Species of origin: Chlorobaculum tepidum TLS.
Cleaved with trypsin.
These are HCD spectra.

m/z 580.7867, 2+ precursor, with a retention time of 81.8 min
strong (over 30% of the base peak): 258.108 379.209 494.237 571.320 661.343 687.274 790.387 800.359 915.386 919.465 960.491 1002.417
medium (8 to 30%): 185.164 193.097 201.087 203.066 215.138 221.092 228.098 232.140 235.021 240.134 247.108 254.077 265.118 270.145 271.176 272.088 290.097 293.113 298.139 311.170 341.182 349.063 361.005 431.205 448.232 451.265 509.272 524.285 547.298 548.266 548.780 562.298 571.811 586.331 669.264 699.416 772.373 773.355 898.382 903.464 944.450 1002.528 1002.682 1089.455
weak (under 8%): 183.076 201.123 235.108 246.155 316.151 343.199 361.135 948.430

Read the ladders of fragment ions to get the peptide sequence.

Neutral precursor mass: 1159.559 Da, from m/z 580.7867 at charge 2+.

The y series is read from the C-terminus and starts from water plus a proton (19.018):
y2 246.155: +227.137 = a gap, perhaps A + R, or L/I + N, or Q + V
y ion 448.232: +202.077 = a gap, perhaps A + M, or C + V, or D + S, or T + T
y ion 547.298: +99.066 = V
y ion 661.343: +114.045 = N
y ion 790.387: +129.044 = E
y ion 903.464: +113.077 = L/I
y ion 960.491: +57.027 = G
How far from the last y ion to MH+? 200.08 = a gap, perhaps A + E, or C + P

b ions in order from the N-terminus, measured from a proton (1.007):
b2 201.087: +200.080 = a gap, perhaps A + E, or C + P
b3 258.108: +57.021 = G

Combined: <gap 200.080>GLENV<gap 202.077><gap 227.137>. These steps give only the mass of each gap. L = Leu or Ile.

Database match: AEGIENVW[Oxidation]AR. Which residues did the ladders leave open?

200.080: AE, 200.080 by calculation
202.077: W[Oxidation], 202.074 by calculation
227.137: AR, 227.138 by calculation
Total: 1159.562 Da calculated, 1159.559 Da from the precursor.

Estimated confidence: fairly high, 90%
Explained peaks: 246.16 y2, 448.23 y3, 547.30 y4, 661.34 y5, 790.39 y6, 903.46 y7, 960.49 y8, 201.09 b2, 258.11 b3, 431.21 y3-NH3, 772.37 y6-H2O, 773.36 y6-NH3, 183.08 b2-H2O, 898.38 b8-NH3